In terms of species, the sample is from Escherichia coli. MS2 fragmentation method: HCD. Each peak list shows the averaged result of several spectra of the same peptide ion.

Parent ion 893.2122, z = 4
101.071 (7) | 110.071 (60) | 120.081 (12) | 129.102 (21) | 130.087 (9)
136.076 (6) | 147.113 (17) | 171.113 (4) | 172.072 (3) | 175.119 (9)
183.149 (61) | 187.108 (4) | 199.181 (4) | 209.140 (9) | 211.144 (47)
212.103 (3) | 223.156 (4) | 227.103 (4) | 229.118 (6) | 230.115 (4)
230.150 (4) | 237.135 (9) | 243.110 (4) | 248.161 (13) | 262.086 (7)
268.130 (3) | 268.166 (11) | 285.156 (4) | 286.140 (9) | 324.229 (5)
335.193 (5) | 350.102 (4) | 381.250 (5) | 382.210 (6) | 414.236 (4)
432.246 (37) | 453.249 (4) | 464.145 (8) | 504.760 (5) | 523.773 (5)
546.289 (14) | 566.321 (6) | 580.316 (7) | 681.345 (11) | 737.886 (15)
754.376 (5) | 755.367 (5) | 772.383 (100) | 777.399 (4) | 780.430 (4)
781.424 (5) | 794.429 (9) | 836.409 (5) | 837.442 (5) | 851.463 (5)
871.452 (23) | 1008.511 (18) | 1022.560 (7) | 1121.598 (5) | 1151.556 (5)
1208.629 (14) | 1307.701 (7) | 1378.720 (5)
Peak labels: y1 = 147.113; y2 = 248.161; y3 = 335.193; y4 = 432.246; y5 = 546.289; y7 = 772.383; y8 = 871.452; y9 = 1008.511; y9^2+ = 504.760; y10 = 1121.598; y11 = 1208.629; y12 = 1307.701; b2 = 211.144; b3 = 324.229; b4 = 381.250; b10 = 1022.560; b11^2+ = 580.316; b14^2+ = 737.886; b15^2+ = 794.429; y1-H2O = 129.102; y1-NH3 = 130.087; y2-H2O = 230.150; y4-H2O = 414.236; y7-H2O = 754.376; a2 = 183.149; internal-LG = 171.113; internal-GN = 172.072; internal-VS = 187.108; internal-HV-CO = 209.140; internal-NP = 212.103; internal-PE = 227.103; internal-DL = 229.118; internal-TQ = 230.115; internal-HV = 237.135; internal-GNA = 243.110; internal-NM(+15.99) = 262.086; internal-PST-H2O = 268.130; internal-PLG = 268.166; internal-LGN = 285.156; internal-PST = 286.140; internal-M(+15.99)SD = 350.102; internal-PLGN = 382.210; internal-PLGNA = 453.249; internal-NM(+15.99)SD = 464.145; Q immonium = 101.071; H immonium = 110.071; y7-H2O 13C = 755.367
First choice: LPLGNATQVQHLSDLLNM(+15.99)SDVVSLHVPENPSTK [0.99]
Modifications: oxidation on M18
Elemental formula: C154H253N43O52S
Intensity explained: 87%
Bond coverage: 18 of 32
Protein: D-3-phosphoglycerate dehydrogenase (serA, P0A9T0)
Position in protein: 186-218
Species: Escherichia coli